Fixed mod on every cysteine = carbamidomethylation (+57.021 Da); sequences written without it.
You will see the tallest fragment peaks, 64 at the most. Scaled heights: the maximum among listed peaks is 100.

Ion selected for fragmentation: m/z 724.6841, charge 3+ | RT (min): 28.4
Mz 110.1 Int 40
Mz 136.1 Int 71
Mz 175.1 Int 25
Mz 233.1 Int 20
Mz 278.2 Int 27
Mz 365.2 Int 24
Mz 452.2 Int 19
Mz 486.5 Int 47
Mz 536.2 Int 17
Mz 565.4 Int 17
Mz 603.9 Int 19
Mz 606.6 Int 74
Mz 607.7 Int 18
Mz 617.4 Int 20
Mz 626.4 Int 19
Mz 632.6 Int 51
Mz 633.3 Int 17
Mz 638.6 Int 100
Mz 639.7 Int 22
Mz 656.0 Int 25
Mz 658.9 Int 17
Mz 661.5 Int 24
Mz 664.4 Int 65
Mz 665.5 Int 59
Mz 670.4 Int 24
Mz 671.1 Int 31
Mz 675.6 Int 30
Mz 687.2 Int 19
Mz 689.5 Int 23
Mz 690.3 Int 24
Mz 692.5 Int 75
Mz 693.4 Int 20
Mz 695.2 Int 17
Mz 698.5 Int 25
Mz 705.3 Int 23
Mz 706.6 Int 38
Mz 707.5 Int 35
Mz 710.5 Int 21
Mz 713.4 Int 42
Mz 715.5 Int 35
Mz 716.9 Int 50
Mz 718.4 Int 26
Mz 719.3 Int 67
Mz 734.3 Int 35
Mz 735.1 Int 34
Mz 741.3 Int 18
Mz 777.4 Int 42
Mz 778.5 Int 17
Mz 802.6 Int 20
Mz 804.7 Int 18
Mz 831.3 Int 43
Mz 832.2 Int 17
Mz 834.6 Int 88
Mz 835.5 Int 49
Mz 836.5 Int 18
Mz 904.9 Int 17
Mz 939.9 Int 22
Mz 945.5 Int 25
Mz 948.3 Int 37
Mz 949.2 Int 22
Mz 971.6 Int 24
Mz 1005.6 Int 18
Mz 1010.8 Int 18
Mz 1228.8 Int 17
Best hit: YNSFGHHTEQHGLVLYNR (99%)
Elemental formula: C97H138N30O28; Error: +0.4 ppm; Intensity explained: 40%; Species: Toxoplasma gondii; Observed mass: 2171.030 Da
Fragment assignments: 175.1 is y1 +R; 452.2 is y3 +YN; 565.4 is y4 +L; 664.4 is y5 +V; 777.4 is y6 +L; 834.6 is y7 +G; 971.6 is y8 +H; 486.5 is y8^2+; 1228.8 is y10 +EQ; 734.3 is y12^2+ +HT; 802.6 is y13^2+ +H; 831.3 is y14^2+ +G; 904.9 is y15^2+ +F; 948.3 is y16^2+ +S; 632.6 is y16^3+; 278.2 is b2 +YN; 365.2 is b3 +S; 698.5 is b12^2+; 804.7 is b14^2+ +LV; 110.1 is H immonium; 136.1 is Y immonium; 778.5 is y6 13C; 835.5 is y7 13C

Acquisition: Sample: Toxoplasma gondii. Digest: trypsin. Note that the instrument was Orbitrap Eclipse. Expect fragment mass errors of up to 0.5 m/z.